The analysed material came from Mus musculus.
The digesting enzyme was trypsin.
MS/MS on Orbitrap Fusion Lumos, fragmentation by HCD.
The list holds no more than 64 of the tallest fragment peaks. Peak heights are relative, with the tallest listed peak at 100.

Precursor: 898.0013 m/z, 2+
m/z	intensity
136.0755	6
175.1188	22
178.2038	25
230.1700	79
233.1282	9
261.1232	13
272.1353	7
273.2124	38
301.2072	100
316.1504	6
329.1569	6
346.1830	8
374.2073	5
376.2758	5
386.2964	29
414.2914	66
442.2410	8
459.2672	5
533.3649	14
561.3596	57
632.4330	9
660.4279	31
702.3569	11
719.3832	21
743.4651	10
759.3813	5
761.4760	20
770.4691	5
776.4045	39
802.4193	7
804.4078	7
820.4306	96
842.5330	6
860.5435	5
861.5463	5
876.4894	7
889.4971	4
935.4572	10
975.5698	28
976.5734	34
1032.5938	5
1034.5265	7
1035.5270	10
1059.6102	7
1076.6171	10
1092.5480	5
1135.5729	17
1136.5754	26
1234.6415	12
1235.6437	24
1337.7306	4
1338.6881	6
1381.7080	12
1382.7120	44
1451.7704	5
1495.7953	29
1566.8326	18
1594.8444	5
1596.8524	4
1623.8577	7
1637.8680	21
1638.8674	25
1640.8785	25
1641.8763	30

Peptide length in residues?
Number of residues: 14.

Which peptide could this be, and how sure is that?
(tmt)-AIFVTVDTPYLGNR (confident, 99%)

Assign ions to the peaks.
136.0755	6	imm. Y
175.1188	22	y1
178.2038	25	unknown
230.1700	79	tag ion
233.1282	9	int. PY-CO
261.1232	13	int. PY
272.1353	7	y2-NH3
273.2124	38	a1
301.2072	100	b1
316.1504	6	int. TVD
329.1569	6	y3-NH3
346.1830	8	y3
374.2073	5	int. PYL
376.2758	5	unknown
386.2964	29	a2
414.2914	66	b2
442.2410	8	y4-NH3
459.2672	5	y4
533.3649	14	a3
561.3596	57	b3
632.4330	9	a4
660.4279	31	b4
702.3569	11	y6-NH3
719.3832	21	y6
743.4651	10	b5-H2O
759.3813	5	unknown
761.4760	20	b5
770.4691	5	unknown
776.4045	39	unknown
802.4193	7	y7-H2O
804.4078	7	unknown
820.4306	96	y7
842.5330	6	b6-H2O
860.5435	5	b6
861.5463	5	unknown
876.4894	7	unknown
889.4971	4	unknown
935.4572	10	y8
975.5698	28	b7
976.5734	34	b7 isotope
1032.5938	5	unknown
1034.5265	7	y9
1035.5270	10	unknown
1059.6102	7	unknown
1076.6171	10	b8
1092.5480	5	unknown
1135.5729	17	y10
1136.5754	26	unknown
1234.6415	12	y11
1235.6437	24	unknown
1337.7306	4	unknown
1338.6881	6	unknown
1381.7080	12	y12
1382.7120	44	unknown
1451.7704	5	unknown
1495.7953	29	unknown
1566.8326	18	unknown
1594.8444	5	unknown
1596.8524	4	unknown
1623.8577	7	unknown
1637.8680	21	unknown
1638.8674	25	unknown
1640.8785	25	unknown
1641.8763	30	unknown

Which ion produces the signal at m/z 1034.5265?
m/z 1034.5265 corresponds to y9, i.e. the last 9 residues (VDTPYLGNR), charge 1+.